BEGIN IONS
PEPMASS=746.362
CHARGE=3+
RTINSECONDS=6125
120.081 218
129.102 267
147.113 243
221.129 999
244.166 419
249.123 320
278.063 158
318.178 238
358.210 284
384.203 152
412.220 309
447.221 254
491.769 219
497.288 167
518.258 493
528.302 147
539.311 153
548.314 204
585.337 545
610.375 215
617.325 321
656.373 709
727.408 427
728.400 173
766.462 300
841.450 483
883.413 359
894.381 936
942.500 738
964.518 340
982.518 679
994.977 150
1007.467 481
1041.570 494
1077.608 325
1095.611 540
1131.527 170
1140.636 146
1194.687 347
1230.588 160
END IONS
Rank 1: TFPTVNPSTGEVIC(mmts)QVAEGNK [probable]
Calculated mass: 2236.0504 Da | Bonds covered: 9 of 20 | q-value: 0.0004 | Protein: Aldehyde dehydrogenase, mitochondrial (Aldh2, P11884) | Position in protein: 55-75 | Species: Rattus norvegicus | Precursor neutral mass: 2236.064 Da | Residues whose order the peaks leave open: T1-F2, P3-T4, V5-E11, C14-Q15, A17-E18, G19-N20
Ions assigned: 221.129 -> a_2; 894.381 -> y_8; 518.258 -> y_5; 1007.467 -> y_9; 617.325 -> y_6; 249.123 -> b_2; 412.220 -> internal-PTVN; 129.102 -> y_1-H2O; 447.221 -> b_4; 147.113 -> y_1; 318.178 -> y_3; 120.081 -> imm F; 1131.527 -> b_11; 1230.588 -> b_12; 994.977 -> y_19(2+)

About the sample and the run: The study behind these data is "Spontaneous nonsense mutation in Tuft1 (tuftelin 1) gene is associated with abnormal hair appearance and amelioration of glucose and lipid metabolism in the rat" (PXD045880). This sample is of Rattus norvegicus origin. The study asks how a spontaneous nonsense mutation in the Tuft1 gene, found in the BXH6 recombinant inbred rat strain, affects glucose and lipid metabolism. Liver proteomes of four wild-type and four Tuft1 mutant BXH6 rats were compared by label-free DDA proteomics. Sample details: strain: BXH6 recombinant inbred; material: liver; genotype: Tuft1 nonsense mutant. Proteolytic enzyme: trypsin. Data were collected with HCD fragmentation on Orbitrap Exploris 480.